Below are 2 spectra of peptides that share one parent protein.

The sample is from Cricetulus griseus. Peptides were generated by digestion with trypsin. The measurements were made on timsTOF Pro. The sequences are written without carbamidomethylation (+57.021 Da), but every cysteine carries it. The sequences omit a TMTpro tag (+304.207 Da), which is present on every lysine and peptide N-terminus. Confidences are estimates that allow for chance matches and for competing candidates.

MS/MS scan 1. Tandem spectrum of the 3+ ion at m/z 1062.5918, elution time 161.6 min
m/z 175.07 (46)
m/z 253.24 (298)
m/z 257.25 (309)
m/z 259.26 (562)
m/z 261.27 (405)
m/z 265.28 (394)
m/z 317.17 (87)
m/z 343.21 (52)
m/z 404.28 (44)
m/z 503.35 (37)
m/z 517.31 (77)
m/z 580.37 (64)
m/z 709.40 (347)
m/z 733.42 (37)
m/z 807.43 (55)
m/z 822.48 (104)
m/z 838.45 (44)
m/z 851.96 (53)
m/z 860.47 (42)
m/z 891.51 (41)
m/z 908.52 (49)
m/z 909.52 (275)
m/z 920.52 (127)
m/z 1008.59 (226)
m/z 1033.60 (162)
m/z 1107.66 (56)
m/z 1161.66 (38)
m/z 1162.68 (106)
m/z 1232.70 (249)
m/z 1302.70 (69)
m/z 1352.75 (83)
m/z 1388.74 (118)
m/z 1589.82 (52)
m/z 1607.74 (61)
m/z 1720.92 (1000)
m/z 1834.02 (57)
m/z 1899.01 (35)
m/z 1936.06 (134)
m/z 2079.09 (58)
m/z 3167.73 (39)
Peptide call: VVCSGLLQASSSNLITGSVVSIEEK, near certain
Annotated peaks:
b14: 1720.92
y3: 709.40
y5: 909.52
b9: 1232.70
y6: 1008.59
b7: 1033.60
y16-18: 1936.06
b6: 920.52
b11-18: 1388.74
y4: 822.48
y10: 1352.75
b10-17: 1302.70
y2: 580.37
b18: 2079.09
b15: 1834.02
y7: 1107.66
b5: 807.43
b13-18: 1589.82
b1: 404.28
y5-18: 891.51
b8: 1161.66
y11^2: 733.42
b2: 503.35

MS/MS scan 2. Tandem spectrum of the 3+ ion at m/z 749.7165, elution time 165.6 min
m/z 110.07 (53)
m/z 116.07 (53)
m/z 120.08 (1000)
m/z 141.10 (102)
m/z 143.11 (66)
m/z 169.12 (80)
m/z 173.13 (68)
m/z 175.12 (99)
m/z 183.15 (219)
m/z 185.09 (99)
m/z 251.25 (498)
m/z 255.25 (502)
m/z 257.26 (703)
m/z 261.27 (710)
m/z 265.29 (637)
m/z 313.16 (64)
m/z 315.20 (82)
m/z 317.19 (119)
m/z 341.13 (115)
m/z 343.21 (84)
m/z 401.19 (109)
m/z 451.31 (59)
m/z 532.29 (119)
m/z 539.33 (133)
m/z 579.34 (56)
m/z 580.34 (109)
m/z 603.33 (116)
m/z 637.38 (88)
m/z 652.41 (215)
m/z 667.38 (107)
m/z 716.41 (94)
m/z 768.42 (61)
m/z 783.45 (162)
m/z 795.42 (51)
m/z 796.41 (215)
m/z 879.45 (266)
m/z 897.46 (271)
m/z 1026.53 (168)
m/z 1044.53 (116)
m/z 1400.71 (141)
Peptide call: AGFSETFLNEMIAPIM[+15.9949]R, near certain
Annotated peaks:
imm(F): 120.08
b6: 897.46
b6-18: 879.45
b5: 796.41
b7-18: 1026.53
y7-64: 783.45
b10: 1400.71
y5-64: 539.33
y4: 532.29
b7: 1044.53
y5: 603.33
b3: 580.34
b4: 667.38
y1: 175.12
y6: 716.41
a5: 768.42

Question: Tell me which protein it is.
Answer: Prenylcysteine oxidase 1 (Pcyox1, G3HXK8).

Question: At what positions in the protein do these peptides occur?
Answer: AGFSETFLNEMIAPIMR (206-222), VVCSGLLQASSSNLITGSVVSIEEK (256-280).

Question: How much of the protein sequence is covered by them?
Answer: In residues: 42 of 505, or 8%.